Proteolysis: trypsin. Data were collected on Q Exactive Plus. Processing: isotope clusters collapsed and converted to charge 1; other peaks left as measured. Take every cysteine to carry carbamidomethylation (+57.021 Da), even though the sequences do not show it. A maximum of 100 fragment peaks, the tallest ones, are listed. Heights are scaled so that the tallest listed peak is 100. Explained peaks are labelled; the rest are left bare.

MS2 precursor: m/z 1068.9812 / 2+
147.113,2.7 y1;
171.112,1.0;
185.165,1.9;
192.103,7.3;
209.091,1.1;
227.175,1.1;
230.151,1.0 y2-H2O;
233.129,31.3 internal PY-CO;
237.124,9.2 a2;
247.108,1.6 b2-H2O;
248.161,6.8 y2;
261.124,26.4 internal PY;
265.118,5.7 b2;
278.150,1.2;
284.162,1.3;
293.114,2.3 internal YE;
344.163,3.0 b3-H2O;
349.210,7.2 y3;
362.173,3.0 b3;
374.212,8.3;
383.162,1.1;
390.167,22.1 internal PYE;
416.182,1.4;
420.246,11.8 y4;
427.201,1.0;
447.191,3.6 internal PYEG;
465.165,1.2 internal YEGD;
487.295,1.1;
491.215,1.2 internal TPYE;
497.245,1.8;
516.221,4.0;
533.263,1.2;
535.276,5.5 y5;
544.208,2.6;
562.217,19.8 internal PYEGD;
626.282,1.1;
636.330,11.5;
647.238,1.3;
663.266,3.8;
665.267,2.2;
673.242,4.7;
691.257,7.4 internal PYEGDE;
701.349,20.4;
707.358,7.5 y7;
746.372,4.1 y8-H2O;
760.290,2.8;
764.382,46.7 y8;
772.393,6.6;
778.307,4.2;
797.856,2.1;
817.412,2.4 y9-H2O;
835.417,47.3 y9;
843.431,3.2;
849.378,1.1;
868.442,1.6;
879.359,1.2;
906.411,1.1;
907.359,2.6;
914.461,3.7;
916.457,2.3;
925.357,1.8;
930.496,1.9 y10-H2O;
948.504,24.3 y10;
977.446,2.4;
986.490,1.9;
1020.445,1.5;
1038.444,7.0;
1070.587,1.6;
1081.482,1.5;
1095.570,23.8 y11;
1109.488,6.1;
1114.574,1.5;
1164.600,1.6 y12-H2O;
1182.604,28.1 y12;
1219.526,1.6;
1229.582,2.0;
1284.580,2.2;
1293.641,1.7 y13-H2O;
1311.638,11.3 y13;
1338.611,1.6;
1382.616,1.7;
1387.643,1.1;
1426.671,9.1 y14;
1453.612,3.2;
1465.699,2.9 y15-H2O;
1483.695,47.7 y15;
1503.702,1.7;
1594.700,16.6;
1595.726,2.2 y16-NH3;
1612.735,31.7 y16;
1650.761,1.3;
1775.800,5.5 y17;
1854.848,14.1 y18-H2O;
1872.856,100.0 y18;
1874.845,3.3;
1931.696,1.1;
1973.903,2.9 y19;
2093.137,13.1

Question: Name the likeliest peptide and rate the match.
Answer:
1) YTPYEGDESFLAGATDATTK, 99%

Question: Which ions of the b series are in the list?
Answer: b2 and b3.

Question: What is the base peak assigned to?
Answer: It is y18 at m/z 1872.856: the last 18 residues (PYEGDESFLAGATDATTK), charge 1+.